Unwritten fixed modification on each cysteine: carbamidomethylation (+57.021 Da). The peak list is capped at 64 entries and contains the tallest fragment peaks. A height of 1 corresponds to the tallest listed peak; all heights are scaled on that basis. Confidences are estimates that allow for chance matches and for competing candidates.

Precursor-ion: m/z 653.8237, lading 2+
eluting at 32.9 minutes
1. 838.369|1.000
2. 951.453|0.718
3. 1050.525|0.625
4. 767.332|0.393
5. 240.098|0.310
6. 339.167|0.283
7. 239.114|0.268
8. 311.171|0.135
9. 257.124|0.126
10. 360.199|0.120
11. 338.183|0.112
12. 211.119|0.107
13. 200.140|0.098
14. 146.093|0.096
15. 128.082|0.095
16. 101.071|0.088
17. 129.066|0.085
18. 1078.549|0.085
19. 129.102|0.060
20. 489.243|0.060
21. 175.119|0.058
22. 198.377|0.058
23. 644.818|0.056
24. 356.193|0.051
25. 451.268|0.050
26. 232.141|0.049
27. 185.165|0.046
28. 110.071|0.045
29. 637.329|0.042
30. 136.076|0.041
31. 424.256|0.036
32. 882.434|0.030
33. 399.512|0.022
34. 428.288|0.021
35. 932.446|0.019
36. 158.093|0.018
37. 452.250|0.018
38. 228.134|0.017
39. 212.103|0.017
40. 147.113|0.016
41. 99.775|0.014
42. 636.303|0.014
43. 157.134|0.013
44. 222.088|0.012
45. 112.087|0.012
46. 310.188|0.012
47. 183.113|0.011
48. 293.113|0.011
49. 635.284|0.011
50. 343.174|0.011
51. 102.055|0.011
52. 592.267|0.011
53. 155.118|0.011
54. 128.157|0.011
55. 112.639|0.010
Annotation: {"175.12": "y1", "232.14": "y2", "360.20": "y3", "489.24": "y4", "767.33": "y6", "838.37": "y7", "951.45": "y8", "1050.53": "y9", "257.12": "b2", "356.19": "b3", "158.09": "y1-NH3", "343.17": "y3-NH3", "635.28": "y5-NH3", "239.11": "b2-H2O", "240.10": "b2-NH3", "338.18": "b3-H2O", "339.17": "b3-NH3", "451.27": "b4-H2O", "452.25": "b4-NH3", "637.33": "b6-H2O", "101.07": "a1", "644.82": "prec-H2O 2+", "200.14": "int QV-CO", "228.13": "int QV", "293.11": "int YE", "102.06": "immonium E", "112.09": "immonium R-NH3", "136.08": "immonium Y"}
Call: QQVIADYEQGR (very high)
PTMs: none
Chemical formula: C55H87N17O20
Calculated monoisotopic mass: 1305.6313 Da
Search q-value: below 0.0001
Measured neutral mass: 1305.633 Da
Order taken from the database: D6-Y7

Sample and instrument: This one is from Schistosoma mansoni. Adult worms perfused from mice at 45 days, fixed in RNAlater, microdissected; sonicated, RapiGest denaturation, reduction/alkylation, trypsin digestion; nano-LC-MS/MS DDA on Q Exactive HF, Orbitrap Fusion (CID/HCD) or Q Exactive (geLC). The sample was digested using trypsin.